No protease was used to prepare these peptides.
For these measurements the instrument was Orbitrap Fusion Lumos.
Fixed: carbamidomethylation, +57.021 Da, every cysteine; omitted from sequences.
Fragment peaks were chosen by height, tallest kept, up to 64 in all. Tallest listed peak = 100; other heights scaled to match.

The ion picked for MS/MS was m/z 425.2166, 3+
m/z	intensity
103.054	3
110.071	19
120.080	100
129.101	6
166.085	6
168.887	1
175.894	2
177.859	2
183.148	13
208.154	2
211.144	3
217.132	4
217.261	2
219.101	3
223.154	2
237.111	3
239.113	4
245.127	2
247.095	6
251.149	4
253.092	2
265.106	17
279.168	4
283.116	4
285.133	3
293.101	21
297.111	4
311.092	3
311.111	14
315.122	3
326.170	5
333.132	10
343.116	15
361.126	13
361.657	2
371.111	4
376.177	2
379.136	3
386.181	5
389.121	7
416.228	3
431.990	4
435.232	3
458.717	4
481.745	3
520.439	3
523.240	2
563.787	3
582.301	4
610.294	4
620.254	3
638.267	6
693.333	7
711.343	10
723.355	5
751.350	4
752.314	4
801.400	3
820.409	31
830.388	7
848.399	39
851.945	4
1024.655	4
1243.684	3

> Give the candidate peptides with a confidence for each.
FPIDHFTHIF
Probability correct: 0.99
Alternative assignments: n/a

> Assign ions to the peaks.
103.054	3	?
110.071	19	imm H
120.080	100	imm F
129.101	6	?
166.085	6	y1
168.887	1	?
175.894	2	?
177.859	2	?
183.148	13	?
208.154	2	?
211.144	3	?
217.132	4	a2
217.261	2	?
219.101	3	?
223.154	2	?
237.111	3	?
239.113	4	?
245.127	2	b2
247.095	6	?
251.149	4	?
253.092	2	?
265.106	17	?
279.168	4	y2
283.116	4	?
285.133	3	?
293.101	21	?
297.111	4	?
311.092	3	?
311.111	14	?
315.122	3	?
326.170	5	int. PID
333.132	10	?
343.116	15	?
361.126	13	?
361.657	2	?
371.111	4	?
376.177	2	?
379.136	3	?
386.181	5	int. HFT
389.121	7	?
416.228	3	y3
431.990	4	?
435.232	3	?
458.717	4	y7 2+
481.745	3	?
520.439	3	?
523.240	2	int. HFTH
563.787	3	y9 2+
582.301	4	a5
610.294	4	b5
620.254	3	?
638.267	6	?
693.333	7	?
711.343	10	int. PIDHFT
723.355	5	?
751.350	4	?
752.314	4	?
801.400	3	y6
820.409	31	?
830.388	7	?
848.399	39	?
851.945	4	?
1024.655	4	?
1243.684	3	?

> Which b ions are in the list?
b2 and b5.

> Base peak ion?
For m/z 120.080, the assignment is imm F: the immonium ion of phenylalanine.